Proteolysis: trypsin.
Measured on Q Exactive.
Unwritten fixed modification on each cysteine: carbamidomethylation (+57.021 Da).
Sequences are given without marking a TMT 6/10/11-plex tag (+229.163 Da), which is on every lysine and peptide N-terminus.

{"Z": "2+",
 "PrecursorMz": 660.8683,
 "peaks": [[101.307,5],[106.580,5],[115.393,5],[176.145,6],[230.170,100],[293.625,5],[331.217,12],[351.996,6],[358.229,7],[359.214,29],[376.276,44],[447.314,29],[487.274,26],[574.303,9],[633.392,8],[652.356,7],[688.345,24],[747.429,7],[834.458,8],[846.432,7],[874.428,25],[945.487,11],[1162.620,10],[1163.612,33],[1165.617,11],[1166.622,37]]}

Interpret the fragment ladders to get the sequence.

At charge 2+, a precursor m/z of 660.8683 gives a neutral mass of 1319.722 Da.

y series, C-terminal residue first, counted from water plus a proton (19.018):
y1 376.276: +357.258 = K(+229.16)
y2 447.314: +71.038 = A
y3 633.392: +186.078 = W
y4 747.429: +114.037 = N
y5 834.458: +87.029 = S
Gap between the last y ion and the whole peptide (MH+): 486.27 = a gap, perhaps A + W, or E + Q, after taking off the terminal +229.16

b ions read from the N-terminal end; the starting point is a proton (1.007):
b1 359.214: +358.207 = E with the terminal +229.16
b2 487.274: +128.060 = Q
b3 574.303: +87.029 = S
b4 688.345: +114.042 = N
b5 874.428: +186.083 = W
Remaining mass between the last b ion and MH+ - H2O: 428.29 = a gap, perhaps A + K(+229.16)

The match is the peptide EQSNWAK. Its calculated mass is 1319.724 Da.

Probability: 99%
Peak assignments: 376.276: y1, 447.314: y2, 633.392: y3, 747.429: y4, 834.458: y5, 359.214: b1, 487.274: b2, 574.303: b3, 688.345: b4, 874.428: b5, 945.487: y6-NH3, 331.217: a1, 846.432: a5, 652.356: precursor-NH3 2+, 230.170: intact tag